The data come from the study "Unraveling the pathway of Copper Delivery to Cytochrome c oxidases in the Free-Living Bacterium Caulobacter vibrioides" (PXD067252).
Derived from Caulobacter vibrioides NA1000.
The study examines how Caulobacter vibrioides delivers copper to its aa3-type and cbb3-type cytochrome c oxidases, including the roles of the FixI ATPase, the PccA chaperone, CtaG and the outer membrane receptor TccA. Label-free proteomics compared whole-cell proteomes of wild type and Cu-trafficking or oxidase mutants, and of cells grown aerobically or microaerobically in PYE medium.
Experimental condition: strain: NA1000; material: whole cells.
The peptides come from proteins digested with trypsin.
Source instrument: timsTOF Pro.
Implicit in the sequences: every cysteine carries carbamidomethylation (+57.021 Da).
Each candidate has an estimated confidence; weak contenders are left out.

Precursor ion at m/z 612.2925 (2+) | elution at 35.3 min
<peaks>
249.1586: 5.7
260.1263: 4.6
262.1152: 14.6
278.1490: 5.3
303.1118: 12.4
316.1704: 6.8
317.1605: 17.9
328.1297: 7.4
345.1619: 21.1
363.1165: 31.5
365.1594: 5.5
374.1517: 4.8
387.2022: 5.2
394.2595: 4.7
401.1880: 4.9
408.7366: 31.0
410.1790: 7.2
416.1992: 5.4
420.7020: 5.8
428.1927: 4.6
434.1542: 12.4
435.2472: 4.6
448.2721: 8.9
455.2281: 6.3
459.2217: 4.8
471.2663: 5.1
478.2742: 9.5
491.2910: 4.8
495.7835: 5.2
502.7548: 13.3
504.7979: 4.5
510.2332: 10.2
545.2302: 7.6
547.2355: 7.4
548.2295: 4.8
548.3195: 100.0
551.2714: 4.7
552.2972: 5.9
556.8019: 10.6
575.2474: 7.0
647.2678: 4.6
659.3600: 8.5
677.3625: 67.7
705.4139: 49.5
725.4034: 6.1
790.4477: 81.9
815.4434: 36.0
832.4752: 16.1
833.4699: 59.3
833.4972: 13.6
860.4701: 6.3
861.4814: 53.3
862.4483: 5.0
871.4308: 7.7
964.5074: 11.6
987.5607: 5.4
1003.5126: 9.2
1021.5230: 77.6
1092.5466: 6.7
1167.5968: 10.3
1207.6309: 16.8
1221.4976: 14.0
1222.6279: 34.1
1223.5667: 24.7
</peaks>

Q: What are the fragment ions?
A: {"int(ACA)": 303.1118, "int(CAL)": 345.1619, "b3": 363.1165, "int(ACAL)": 416.1992, "b4": 434.1542, "y8-17(2+)": 502.7548, "b5": 547.2355, "y4": 548.3195, "y5-18": 659.3600, "y5": 677.3625, "y6": 790.4477, "y7": 861.4814, "y8-18": 1003.5126, "y8": 1021.5230, "y9": 1092.5466}

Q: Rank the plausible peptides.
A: MACALEPYLR
Probability: 90%
Runners-up: none found

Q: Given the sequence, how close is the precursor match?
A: Against the calculated m/z of 612.2992, the error is -10.9 ppm.